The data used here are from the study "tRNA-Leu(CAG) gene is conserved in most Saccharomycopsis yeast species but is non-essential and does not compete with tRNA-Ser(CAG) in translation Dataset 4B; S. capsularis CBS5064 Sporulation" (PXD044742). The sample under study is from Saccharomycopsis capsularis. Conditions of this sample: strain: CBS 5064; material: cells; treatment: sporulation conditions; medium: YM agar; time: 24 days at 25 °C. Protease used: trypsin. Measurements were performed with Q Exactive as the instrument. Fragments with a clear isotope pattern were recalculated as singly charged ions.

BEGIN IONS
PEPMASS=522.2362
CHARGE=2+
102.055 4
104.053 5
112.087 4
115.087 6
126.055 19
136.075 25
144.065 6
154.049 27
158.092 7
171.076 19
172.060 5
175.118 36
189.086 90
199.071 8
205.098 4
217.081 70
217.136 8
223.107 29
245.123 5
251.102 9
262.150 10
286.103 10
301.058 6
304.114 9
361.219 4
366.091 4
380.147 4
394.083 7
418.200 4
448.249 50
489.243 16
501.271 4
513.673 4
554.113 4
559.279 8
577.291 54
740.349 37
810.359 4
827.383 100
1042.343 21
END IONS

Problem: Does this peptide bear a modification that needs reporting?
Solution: None to report.

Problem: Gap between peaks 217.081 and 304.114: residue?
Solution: Subtraction gives 87.033, which matches the residue mass of serine (S) (87.032).

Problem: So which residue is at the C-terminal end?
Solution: The residue is arginine (R).

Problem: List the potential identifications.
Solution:
#1 SESYESVSR (very high)

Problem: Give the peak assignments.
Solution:
102.055 → E immonium
112.087 → R-17 immonium
136.075 → Y immonium
158.092 → y1-17
175.118 → y1
189.086 → a2
199.071 → b2-18
217.081 → b2
223.107 → int(SY-28)
245.123 → y2-17
251.102 → int(SY)
262.150 → y2
286.103 → b3-18
304.114 → b3
361.219 → y3
448.249 → y4
559.279 → y5-18
577.291 → y5
740.349 → y6
810.359 → y7-17
827.383 → y7

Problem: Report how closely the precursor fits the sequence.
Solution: Theoretical m/z 522.2356; mass error +1.1 ppm.

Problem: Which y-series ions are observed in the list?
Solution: y1, y2, y3, y4, y5, y6 and y7.

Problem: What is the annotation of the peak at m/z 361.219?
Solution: m/z 361.219 = y3; the last 3 residues (VSR), charge 1+.